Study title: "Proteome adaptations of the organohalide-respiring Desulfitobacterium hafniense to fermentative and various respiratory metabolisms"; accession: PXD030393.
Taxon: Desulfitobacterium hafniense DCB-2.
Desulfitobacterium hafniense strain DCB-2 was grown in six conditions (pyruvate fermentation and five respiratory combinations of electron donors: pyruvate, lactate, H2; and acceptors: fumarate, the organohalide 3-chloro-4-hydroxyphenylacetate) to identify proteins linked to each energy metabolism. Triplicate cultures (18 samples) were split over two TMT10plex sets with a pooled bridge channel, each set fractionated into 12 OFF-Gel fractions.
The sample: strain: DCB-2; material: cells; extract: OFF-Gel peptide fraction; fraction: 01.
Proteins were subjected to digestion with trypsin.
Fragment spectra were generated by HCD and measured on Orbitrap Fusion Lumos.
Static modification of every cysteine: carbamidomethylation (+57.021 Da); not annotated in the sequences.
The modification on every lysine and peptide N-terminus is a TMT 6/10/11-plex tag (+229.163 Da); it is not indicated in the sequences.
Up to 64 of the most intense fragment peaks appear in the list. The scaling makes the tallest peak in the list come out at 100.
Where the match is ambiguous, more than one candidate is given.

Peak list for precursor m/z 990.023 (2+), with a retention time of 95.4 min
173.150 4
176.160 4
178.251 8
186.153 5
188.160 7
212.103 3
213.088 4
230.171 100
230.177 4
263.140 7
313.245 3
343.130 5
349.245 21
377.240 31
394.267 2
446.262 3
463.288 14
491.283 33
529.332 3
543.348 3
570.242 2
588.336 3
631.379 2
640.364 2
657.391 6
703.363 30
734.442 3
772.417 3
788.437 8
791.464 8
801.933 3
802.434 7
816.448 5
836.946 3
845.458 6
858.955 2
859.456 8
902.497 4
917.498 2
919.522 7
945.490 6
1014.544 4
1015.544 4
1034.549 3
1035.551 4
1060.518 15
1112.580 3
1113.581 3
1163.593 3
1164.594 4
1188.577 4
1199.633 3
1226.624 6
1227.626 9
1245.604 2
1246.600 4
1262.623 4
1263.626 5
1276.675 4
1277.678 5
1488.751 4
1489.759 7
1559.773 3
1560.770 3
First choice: FNPDLEDQGKNPF
Certainty: confident, 99%
PTMs: only the fixed ones | Theoretical neutral mass: 1978.0202 Da | Bonds covered: 11 of 12 | Order not shown by the fragments: P12-F13
Peak annotations: 263.140 is y2, 734.442 is y4, 791.464 is y5, 919.522 is y6, 1034.549 is y7, 1163.593 is y8, 1276.675 is y9, 1488.751 is y11, 377.240 is b1, 491.283 is b2, 588.336 is b3, 703.363 is b4, 816.448 is b5, 945.490 is b6, 1060.518 is b7, 1188.577 is b8, 1245.604 is b9, 801.933 is b10^2, 858.955 is b11^2, 902.497 is y6-NH3, 349.245 is a1, 463.288 is a2, 917.498 is a6, 212.103 is internal-NP, 213.088 is internal-PD, 529.332 is internal-GKN, 543.348 is internal-QGK, 570.242 is internal-PDLED, 657.391 is internal-QGKN, 230.171 is cleaved tag, 1035.551 is y7 13C, 1164.594 is y8 13C, 1277.678 is y9 13C